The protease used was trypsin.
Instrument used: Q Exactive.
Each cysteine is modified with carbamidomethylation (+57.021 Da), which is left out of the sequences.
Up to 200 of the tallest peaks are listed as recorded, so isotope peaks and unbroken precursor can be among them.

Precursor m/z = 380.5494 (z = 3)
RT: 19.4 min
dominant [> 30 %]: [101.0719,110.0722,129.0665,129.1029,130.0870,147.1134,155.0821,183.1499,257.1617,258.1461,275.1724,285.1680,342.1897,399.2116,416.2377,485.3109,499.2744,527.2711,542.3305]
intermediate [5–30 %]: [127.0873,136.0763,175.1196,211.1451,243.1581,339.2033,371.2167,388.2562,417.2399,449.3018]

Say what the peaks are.
y1 = 147.1134, y2 = 275.1724, y3 = 388.2562, y4 = 485.3109, y4(2+) = 243.1581, y5 = 542.3305, y7(2+) = 371.2167, b2 = 285.1680, b3 = 342.1897, b4 = 399.2116, b5 = 527.2711, y1-H2O = 129.1029, y1-NH3 = 130.0870, y2-H2O = 257.1617, y2-NH3 = 258.1461, a5 = 499.2744, GP-CO internal = 127.0873, AG internal = 129.0665, GP internal = 155.0821, PL-CO internal = 183.1499, PL internal = 211.1451, PLQ internal = 339.2033, imm. Q = 101.0719

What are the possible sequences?
RQGGQAGPLQK
How sure: 0.99
Competing matches: -

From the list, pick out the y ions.
y1, y2, y3, y4, y5 and y7.

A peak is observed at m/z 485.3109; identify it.
The ion observed at m/z 485.3109 is y4. It represents the last 4 residues (PLQK), charge 1+.

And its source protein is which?
Ras GTPase-activating-like protein IQGAP1 (IQGAP1, A0A3Q2HXB2), residues 550 to 560.

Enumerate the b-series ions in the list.
b2, b3, b4 and b5.